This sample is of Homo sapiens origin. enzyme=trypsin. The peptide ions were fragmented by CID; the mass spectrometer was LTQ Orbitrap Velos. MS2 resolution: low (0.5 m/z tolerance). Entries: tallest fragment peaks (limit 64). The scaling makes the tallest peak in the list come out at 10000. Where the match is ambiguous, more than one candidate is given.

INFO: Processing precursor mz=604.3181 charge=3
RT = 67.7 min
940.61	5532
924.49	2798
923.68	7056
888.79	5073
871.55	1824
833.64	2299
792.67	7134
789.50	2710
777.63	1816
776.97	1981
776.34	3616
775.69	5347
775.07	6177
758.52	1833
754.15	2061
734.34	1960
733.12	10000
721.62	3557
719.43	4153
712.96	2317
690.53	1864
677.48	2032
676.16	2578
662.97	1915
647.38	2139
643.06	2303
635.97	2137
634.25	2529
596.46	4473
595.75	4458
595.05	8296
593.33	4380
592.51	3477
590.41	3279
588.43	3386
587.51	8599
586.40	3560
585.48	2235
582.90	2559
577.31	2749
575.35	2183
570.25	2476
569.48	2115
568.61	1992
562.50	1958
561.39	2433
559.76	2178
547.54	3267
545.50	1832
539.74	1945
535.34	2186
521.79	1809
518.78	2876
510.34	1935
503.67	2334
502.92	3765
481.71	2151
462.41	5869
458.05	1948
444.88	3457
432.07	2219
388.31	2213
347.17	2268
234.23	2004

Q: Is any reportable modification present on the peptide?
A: Yes, report oxidation on M11.

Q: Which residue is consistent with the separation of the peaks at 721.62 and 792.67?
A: The spacing of 71.05 matches alanine (A), whose residue mass is 71.04.

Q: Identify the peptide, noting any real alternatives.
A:
1. VYDALNVLMAM(ox)NIISK (confidence 0.98)

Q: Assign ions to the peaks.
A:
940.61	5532 [?]
924.49	2798 [y8 13C]
923.68	7056 [y8]
888.79	5073 [b8]
871.55	1824 [?]
833.64	2299 [?]
792.67	7134 [y7]
789.50	2710 [?]
777.63	1816 [?]
776.97	1981 [?]
776.34	3616 [?]
775.69	5347 [?]
775.07	6177 [y14++]
758.52	1833 [b7-NH3]
754.15	2061 [?]
734.34	1960 [?]
733.12	10000 [b13++]
721.62	3557 [y6]
719.43	4153 [?]
712.96	2317 [?]
690.53	1864 [?]
677.48	2032 [?]
676.16	2578 [?]
662.97	1915 [?]
647.38	2139 [?]
643.06	2303 [?]
635.97	2137 [?]
634.25	2529 [?]
596.46	4473 [?]
595.75	4458 [?]
595.05	8296 [?]
593.33	4380 [?]
592.51	3477 [?]
590.41	3279 [?]
588.43	3386 [?]
587.51	8599 [?]
586.40	3560 [?]
585.48	2235 [?]
582.90	2559 [?]
577.31	2749 [?]
575.35	2183 [?]
570.25	2476 [?]
569.48	2115 [?]
568.61	1992 [y10++]
562.50	1958 [?]
561.39	2433 [?]
559.76	2178 [?]
547.54	3267 [?]
545.50	1832 [?]
539.74	1945 [?]
535.34	2186 [?]
521.79	1809 [?]
518.78	2876 [?]
510.34	1935 [?]
503.67	2334 [?]
502.92	3765 [?]
481.71	2151 [?]
462.41	5869 [y8++]
458.05	1948 [?]
444.88	3457 [b8++]
432.07	2219 [?]
388.31	2213 [?]
347.17	2268 [?]
234.23	2004 [y2]

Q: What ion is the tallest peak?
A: At m/z 733.12: b13++, corresponding to the first 13 residues (VYDALNVLMAMNI), charge 2+.

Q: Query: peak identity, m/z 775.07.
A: The ion y14++ accounts for m/z 775.07: the last 14 residues (DALNVLMAMNIISK), charge 2+.

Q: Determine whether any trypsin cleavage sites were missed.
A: It has none.